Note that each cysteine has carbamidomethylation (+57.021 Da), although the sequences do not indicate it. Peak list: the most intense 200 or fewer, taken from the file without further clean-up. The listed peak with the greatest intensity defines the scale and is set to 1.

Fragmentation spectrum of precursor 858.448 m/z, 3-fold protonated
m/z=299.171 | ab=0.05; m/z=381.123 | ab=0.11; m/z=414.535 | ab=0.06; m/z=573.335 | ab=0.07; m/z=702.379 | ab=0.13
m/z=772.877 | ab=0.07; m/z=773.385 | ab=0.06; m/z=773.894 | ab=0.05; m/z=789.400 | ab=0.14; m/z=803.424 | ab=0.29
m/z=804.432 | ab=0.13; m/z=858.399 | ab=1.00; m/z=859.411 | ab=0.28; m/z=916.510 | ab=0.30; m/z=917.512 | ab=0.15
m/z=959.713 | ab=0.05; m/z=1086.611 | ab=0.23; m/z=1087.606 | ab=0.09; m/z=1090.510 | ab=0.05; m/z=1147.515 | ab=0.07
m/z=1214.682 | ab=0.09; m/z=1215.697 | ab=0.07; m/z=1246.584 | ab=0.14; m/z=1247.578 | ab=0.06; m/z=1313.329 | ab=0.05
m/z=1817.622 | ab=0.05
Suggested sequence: YGCLPVVDEGGVLQGILTEADLVR - 90%
Formula: C113H185N29O37S | Intensity explained: 55% | Bonds covered: 11 of 23 | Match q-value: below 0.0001 | Organism: Myxococcus xanthus | Stretches of unproven order: Y1-C3, L4-V7, D8-G10, G15-I16, A20-R24
Marked peaks: 573.335 y5; 702.379 y6; 803.424 y7; 916.510 y8; 1086.611 y10; 1214.682 y11; 381.123 b3; 789.400 b7; 1090.510 b10; 1147.515 b11; 1246.584 b12; 299.171 int(LQG); 804.432 y7 isotope; 917.512 y8 isotope; 1087.606 y10 isotope; 1247.578 b12 isotope

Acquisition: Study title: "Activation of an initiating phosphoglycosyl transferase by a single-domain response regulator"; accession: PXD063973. The specimen is from Myxococcus xanthus DK 1622. Conditions of this sample: strain: DK1622 background; material: cells. Cleaved with trypsin. Data were collected with HCD fragmentation on Orbitrap Exploris 480.